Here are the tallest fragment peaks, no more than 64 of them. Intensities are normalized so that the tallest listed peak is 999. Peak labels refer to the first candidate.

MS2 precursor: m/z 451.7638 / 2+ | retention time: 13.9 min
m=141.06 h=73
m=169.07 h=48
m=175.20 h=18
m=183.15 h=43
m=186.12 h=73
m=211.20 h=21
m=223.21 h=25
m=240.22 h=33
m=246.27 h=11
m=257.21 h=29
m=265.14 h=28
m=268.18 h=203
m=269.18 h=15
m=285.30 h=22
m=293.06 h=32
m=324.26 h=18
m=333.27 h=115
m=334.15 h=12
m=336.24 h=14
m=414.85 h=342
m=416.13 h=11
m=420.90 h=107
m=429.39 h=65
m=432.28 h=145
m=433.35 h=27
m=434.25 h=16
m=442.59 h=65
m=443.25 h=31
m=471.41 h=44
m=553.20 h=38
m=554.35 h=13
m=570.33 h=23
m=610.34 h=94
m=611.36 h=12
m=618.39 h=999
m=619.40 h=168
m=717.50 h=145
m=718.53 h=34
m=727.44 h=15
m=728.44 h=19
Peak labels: y1 175.20, b1 186.12, a2 257.21, b2-NH3 268.18, b2 285.30, y3 333.27, y4 432.28, y4+i 433.35, b3 471.41, b4 570.33, y5 618.39, y5+i 619.40, y6 717.50, y6+i 718.53, b6 728.44
Leading candidate: [Carbamidomethyl]-KVWVSAR (0.70) / K[Carbamidomethyl]VWVSAR (0.20)
The peaks do not settle the modification site.
Observed mass: 901.513 Da

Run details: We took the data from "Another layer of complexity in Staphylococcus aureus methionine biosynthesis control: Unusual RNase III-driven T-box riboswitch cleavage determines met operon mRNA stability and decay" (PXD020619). The sample was obtained from Staphylococcus aureus subsp. aureus str. Newman. Sample conditions: strain: Newman; material: cells; medium: chemically defined medium without methionine; treatment: methionine addition after methionine deprivation; dose: 10 mM methionine; time: 240 min after methionine addition; method: Orbitrap Elite, label-free. For digestion, trypsin was used. Fragmentation by CID. MS2 resolution: low (0.5 m/z tolerance).